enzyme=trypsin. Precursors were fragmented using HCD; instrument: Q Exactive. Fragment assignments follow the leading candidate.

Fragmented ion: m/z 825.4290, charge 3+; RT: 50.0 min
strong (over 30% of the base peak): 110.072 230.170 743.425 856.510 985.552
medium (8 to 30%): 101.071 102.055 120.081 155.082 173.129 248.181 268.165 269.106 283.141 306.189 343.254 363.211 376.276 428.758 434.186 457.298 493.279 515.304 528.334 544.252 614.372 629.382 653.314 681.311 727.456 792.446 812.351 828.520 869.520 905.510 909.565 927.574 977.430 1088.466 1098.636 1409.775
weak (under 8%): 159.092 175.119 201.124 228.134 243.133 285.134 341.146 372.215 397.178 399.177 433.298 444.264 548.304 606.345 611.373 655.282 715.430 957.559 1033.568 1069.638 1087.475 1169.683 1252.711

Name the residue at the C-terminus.
F = phenylalanine.

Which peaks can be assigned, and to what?
101.071	Imm-Q
102.055	Imm-E
110.072	Imm-H
120.081	Imm-F
155.082	int. PG
173.129	int. TV-CO
201.124	int. TV
228.134	int. NI
230.170	tag ion
243.133	int. IE
269.106	int. HM
283.141	int. QPG
285.134	int. FH
343.254	b1
399.177	int. NFH
434.186	y3
457.298	b2
528.334	b3
544.252	int. PGQNF
611.373	b4-H2O
629.382	b4
681.311	int. PGQNFH
715.430	a5
743.425	b5
828.520	a6
856.510	b6
957.559	a7
977.430	y8
985.552	b7
1088.466	y9-NH3
1098.636	b8
1169.683	b9
1252.711	b10-H2O

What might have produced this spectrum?
- [TMT6plex]-LNATNIELATVQPGQNFHMF - 0.99